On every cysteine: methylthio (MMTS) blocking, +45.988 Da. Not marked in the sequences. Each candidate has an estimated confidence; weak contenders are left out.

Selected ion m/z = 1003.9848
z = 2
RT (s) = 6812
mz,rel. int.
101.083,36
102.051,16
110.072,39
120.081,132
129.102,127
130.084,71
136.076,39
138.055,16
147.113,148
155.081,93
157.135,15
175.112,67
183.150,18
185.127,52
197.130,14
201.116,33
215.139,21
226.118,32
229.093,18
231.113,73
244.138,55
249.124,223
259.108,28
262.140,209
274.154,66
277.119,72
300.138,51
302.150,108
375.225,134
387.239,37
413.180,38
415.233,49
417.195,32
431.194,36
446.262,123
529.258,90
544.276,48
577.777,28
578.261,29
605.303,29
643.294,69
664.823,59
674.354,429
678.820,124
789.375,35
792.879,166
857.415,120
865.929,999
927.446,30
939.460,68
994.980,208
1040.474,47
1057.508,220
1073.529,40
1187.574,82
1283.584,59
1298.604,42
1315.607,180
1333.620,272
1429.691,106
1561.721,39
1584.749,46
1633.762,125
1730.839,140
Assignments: {"y1": 147.113, "y2": 262.140, "y3": 375.225, "y4": 446.262, "y6": 674.354, "y7": 789.375, "y9": 1073.529, "y10": 1187.574, "y15": 1730.839, "y15++": 865.929, "y16++": 939.460, "b2": 277.119, "b4": 431.194, "b5": 578.261, "b11": 1333.620, "b13": 1561.721, "y1-H2O": 129.102, "y11-H2O": 1298.604, "y15-NH3++": 857.415, "b2-H2O": 259.108, "b4-H2O": 413.180, "b11-H2O": 1315.607, "a2": 249.124, "prec-H2O++": 994.980, "PG internal": 155.081, "AL-CO internal": 157.135, "AL internal": 185.127, "PMA internal": 300.138, "FPG internal": 302.150, "PGFL internal": 415.233, "PGFLE internal": 544.276, "immonium F": 120.081}
Best hit: EFPGFLENQRDPMALDK (confidence 0.99)
PTMs: none; Theoretical neutral mass: 2005.9568 Da; Precursor error: -0.9 ppm; Intensity explained: 70%; Bond coverage: 12 of 16; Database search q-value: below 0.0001; Measured neutral mass: 2005.955 Da

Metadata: The biological source of the sample is Gallus gallus. Recorded for this sample: strain: specific-pathogen-free White Leghorn; material: spleen; time: 4 days post-infection. Protease: trypsin. The measurements were made on Q Exactive.